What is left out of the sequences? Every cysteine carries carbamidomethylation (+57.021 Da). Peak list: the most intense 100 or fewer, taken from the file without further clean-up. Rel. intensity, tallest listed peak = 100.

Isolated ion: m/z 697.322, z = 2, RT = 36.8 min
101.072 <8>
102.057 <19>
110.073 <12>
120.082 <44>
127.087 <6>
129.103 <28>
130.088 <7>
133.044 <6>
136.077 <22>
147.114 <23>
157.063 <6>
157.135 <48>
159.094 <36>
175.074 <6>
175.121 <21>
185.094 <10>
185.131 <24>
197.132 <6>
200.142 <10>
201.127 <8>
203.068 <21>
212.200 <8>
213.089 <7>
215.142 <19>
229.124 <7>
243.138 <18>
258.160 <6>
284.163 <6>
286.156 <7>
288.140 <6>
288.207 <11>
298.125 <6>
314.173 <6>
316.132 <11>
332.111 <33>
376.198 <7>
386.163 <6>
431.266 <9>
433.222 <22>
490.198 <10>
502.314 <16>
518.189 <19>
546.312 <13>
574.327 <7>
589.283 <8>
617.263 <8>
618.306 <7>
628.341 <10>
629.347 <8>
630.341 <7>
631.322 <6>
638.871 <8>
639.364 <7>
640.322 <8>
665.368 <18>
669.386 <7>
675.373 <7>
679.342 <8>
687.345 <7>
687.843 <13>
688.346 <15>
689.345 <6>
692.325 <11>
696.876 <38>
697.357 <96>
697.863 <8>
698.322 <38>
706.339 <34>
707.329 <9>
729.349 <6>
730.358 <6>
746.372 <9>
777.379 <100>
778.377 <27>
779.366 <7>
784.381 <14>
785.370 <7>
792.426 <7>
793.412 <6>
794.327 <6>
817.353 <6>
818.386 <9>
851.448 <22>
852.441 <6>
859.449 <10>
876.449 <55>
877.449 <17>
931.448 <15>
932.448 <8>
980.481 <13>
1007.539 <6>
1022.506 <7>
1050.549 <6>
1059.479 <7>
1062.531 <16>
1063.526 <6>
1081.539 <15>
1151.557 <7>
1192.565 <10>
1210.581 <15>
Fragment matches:
E immonium: 102.057
C(cam) immonium: 133.044
W immonium: 159.094
a2: 175.074
y1: 175.121
b2: 203.068
b3: 332.111
y3: 376.198
y4: 433.222
a4: 490.198
b4: 518.189
y5: 546.312
b5: 617.263
y6: 706.339
y7: 777.379
y7 iso1: 778.377
y8: 876.449
y8 iso1: 877.449
y9: 1062.531
y9 iso1: 1063.526
Suggested sequence: SDEWVACLGSNR
Confidence in the match: 0.99
Modifications: only the fixed ones
Calculated monoisotopic mass: 1392.6092 Da
Cleavages seen: 9 of 11
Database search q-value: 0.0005
Precursor neutral mass: 1392.629 Da
Specificity: one end was not made by the enzyme

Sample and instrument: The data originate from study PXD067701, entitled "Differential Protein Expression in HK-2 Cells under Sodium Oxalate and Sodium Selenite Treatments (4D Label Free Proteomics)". Taxon: Homo sapiens. The sample: strain: HK-2; material: cells. The peptides come from proteins digested with trypsin. MS instrument: Q Exactive | fragmentation: HCD.